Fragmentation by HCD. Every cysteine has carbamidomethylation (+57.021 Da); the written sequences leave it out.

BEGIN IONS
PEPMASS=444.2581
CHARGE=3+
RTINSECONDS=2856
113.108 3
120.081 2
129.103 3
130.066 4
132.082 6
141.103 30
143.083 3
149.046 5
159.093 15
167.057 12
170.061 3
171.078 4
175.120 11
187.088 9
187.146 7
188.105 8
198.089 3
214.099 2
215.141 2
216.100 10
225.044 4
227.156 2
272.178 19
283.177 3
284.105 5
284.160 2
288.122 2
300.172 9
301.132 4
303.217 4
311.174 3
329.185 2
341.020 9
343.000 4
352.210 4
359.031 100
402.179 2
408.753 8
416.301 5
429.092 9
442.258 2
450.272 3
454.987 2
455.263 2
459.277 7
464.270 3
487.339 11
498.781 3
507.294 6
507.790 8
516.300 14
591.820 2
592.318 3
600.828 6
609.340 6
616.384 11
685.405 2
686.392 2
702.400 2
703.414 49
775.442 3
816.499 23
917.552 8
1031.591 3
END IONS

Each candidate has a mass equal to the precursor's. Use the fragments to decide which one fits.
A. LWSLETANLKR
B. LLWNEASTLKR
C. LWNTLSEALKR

(C)
Matching the b and y ions to the spectrum gives 7 for A, 4 for B and 15 for C.

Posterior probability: 99%
Annotated peaks: imm W = 159.093, y1 = 175.120, int(TL-28) = 187.146, int(NT-28) = 188.105, int(NT-18) = 198.089, int(TL) = 215.141, int(NT) = 216.100, a2 = 272.178, int(SEA) = 288.122, b2 = 300.172, int(WN) = 301.132, y2 = 303.217, int(NTL-18) = 311.174, int(NTL) = 329.185, y6^2+ = 352.210, int(WNT) = 402.179, y7^2+ = 408.753, y3 = 416.301, y8-18^2+ = 450.272, y8^2+ = 459.277, y4 = 487.339, y9-18^2+ = 507.294, y9-17^2+ = 507.790, y9^2+ = 516.300, y10-17^2+ = 600.828, y10^2+ = 609.340, y5 = 616.384, y6-18 = 685.405, y6-17 = 686.392, y6 = 703.414, y7 = 816.499, y8 = 917.552, y9 = 1031.591